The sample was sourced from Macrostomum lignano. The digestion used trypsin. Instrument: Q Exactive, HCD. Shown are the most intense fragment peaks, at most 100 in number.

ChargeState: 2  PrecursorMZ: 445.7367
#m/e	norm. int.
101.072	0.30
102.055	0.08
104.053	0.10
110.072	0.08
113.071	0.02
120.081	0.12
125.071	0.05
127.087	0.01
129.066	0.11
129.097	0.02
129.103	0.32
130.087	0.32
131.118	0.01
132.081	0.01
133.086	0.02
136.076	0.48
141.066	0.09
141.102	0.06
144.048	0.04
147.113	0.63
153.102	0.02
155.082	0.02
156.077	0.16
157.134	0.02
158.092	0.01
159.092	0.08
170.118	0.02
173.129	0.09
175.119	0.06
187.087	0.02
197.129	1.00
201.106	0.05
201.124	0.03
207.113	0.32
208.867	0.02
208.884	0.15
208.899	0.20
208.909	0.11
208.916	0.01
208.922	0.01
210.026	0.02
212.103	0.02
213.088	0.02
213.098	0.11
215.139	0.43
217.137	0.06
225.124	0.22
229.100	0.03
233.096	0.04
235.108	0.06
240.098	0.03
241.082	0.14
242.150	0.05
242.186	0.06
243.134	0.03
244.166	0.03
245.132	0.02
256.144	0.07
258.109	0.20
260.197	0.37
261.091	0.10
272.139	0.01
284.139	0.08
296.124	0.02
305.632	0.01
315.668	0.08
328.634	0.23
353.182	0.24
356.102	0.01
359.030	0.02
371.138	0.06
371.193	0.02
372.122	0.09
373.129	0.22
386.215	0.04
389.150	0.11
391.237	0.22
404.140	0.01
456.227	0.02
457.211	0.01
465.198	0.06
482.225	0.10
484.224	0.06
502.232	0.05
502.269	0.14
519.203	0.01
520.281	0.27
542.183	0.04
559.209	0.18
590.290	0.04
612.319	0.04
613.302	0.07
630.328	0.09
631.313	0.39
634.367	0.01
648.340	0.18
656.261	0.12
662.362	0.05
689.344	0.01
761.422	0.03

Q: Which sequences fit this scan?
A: ELQEMLK (confident)

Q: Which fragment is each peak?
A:
ion	m/z
y1	147.113
y2	260.197
y3	391.237
y4	520.281
y5	648.340
y6	761.422
b2	243.134
b3	371.193
y1-H2O	129.103
y1-NH3	130.087
y2-H2O	242.186
y4-H2O	502.269
y5-H2O	630.328
y5-NH3	631.313
y5-H2O++	315.668
b2-H2O	225.124
b3-H2O	353.182
b4-H2O	482.225
a1	102.055
a2	215.139
internal QEM-H2O	371.138
internal QEM	389.150
internal LQEM	502.232
imm. Q	101.072
imm. M	104.053